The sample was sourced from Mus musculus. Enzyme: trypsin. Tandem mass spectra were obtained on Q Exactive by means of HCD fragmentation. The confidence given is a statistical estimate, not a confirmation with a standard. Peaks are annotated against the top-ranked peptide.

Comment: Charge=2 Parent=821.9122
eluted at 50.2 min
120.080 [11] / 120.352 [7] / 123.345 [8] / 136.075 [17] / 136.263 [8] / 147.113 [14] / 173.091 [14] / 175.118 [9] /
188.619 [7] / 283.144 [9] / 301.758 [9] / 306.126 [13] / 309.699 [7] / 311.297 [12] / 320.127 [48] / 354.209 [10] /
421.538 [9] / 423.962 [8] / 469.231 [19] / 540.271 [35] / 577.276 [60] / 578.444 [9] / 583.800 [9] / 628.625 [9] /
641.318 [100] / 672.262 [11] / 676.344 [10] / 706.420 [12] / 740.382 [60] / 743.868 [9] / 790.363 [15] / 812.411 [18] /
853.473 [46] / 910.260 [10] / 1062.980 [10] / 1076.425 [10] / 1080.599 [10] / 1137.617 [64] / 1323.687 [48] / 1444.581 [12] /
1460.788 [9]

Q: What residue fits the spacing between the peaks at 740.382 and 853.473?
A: The gap is 113.091, which matches leucine or isoleucine (L/I), residue mass 113.084.

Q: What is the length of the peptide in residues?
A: Number of residues: 15.

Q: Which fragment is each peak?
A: 354.209 -> y3 +NSK(+6) | 469.231 -> y4 +D | 540.271 -> y5 +A | 641.318 -> y6 +T | 740.382 -> y7 +V | 853.473 -> y8 +L | 1080.599 -> y10 +NL | 1137.617 -> y11 +G | 1323.687 -> y12 +W | 173.091 -> b2 +TA | 320.127 -> b3 +M(ox) | 790.363 -> b7

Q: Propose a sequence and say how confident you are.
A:
  TAM(ox)WGNLLVTADNSK(+6) - 0.99

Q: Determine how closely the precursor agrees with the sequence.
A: Expected m/z 821.9137; deviation -1.8 ppm.

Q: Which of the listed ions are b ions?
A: b2, b3 and b7.